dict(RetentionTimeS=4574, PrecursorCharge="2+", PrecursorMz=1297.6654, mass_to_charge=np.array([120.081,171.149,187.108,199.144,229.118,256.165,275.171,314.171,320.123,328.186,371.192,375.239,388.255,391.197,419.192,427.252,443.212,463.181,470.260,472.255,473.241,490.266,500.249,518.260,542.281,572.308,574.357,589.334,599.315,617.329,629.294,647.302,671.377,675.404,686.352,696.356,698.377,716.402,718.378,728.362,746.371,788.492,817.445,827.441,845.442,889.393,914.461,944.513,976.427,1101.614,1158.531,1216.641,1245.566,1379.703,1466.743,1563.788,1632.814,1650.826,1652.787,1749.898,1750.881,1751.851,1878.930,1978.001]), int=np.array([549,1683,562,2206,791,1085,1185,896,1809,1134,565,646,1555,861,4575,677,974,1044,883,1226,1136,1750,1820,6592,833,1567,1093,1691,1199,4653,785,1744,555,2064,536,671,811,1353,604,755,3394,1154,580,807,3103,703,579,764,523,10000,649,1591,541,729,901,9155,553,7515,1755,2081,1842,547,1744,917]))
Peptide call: VVGFDVVEVSPSYDPSEITSVLGAK, very high, 99%
Modified residues: none
Formula: C117H184N26O40
Error: -0.0 ppm
Bonds covered: 17 of 24
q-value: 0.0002
Interpreted peaks: imm. F = 120.081, a2 = 171.149, internal VS = 187.108, b2 = 199.144, internal VE = 229.118, b3 = 256.165, y3 = 275.171, internal DVV = 314.171, internal GFD = 320.123, internal VVE = 328.186, internal VSPS = 371.192, y4 = 388.255, internal VGFD = 419.192, internal VVEV = 427.252, internal DVVE = 443.212, internal PSYD = 463.181, a5 = 490.266, b5-H2O = 500.249, b5 = 518.260, y6 = 574.357, a6 = 589.334, b6-H2O = 599.315, b6 = 617.329, y7 = 675.404, b7 = 716.402, y8 = 788.492, a8 = 817.445, b8 = 845.442, b9 = 944.513, y11 = 1101.614, y12 = 1216.641, y13 = 1379.703, y14 = 1466.743, y15 = 1563.788, y16-H2O = 1632.814, y16 = 1650.826, y17 = 1749.898, y18 = 1878.930, y19 = 1978.001

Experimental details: Sample conditions: organism: Metallosphaera javensis and Candidatus Micrarchaeota ARM-1; material: whole cells; treatment: co-culture with symbiont ARM-1. Enzyme used for proteolysis: trypsin. Acquisition: HCD on Orbitrap Exploris 480.